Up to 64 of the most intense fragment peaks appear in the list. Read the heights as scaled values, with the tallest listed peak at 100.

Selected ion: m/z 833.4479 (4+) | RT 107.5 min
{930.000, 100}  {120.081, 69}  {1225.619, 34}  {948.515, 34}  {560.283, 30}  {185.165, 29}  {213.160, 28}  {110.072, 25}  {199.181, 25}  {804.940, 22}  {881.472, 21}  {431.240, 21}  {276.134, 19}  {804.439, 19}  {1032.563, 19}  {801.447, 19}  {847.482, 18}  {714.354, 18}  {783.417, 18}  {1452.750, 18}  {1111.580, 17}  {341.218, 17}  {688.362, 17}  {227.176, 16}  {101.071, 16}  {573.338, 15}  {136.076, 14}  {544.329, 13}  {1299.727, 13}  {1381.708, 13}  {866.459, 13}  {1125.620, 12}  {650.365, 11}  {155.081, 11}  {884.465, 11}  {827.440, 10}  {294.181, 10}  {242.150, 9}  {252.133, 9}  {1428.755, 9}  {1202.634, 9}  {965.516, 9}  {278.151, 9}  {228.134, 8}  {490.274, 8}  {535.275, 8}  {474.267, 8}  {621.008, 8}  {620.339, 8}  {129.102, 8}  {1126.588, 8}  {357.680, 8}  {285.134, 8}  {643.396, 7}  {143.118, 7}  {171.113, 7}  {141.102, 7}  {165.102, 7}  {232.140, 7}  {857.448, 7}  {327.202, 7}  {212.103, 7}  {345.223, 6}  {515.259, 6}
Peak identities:
101.071: imm(Q)
110.072: imm(H)
120.081: imm(F)
129.102: y1-H2O
143.118: int. GL-CO
155.081: int. GP
171.113: int. GL
199.181: a2
212.103: int. PN
227.176: b2
228.134: int. GLG
242.150: int. LQ
252.133: int. PPG
276.134: int. QF
285.134: int. HF
294.181: y2
431.240: y3
544.329: y4
560.283: int. PPGPPN
573.338: y10²⁺
620.339: y18³⁺
643.396: y5
650.365: y12²⁺
783.417: b8
804.439: y15²⁺
804.940: y15²⁺ iso1
847.482: y7
866.459: b9-H2O
881.472: y17²⁺
884.465: b9
930.000: y18²⁺
965.516: y19²⁺
1032.563: y9
1125.620: b11
1299.727: y12
Ranked matches:
1. LLSSGPDLTLQFQAPPGPPNPGLGQGFVLHFK with an M+1 precursor - 90%
Modifications: none | Chemical formula: C156H237N39O42 | Share of listed intensity explained: 62% | Bonds covered: 16 of 31 | Measured neutral mass: 3329.762 Da (M+1 peak)
Looks chimeric with: IVAGVNYFLDVELGR/2 at m/z 832.95, with b2 213.160, y2 232.140, b4 341.218, y3 345.223, y4 474.267, y6 688.362, y7 801.447, y8 948.515, y9 1111.580, y10 1225.619, y12 1381.708, y13 1452.750

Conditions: The sample analysed here came from Homo sapiens. For these spectra the fragmentation method was HCD.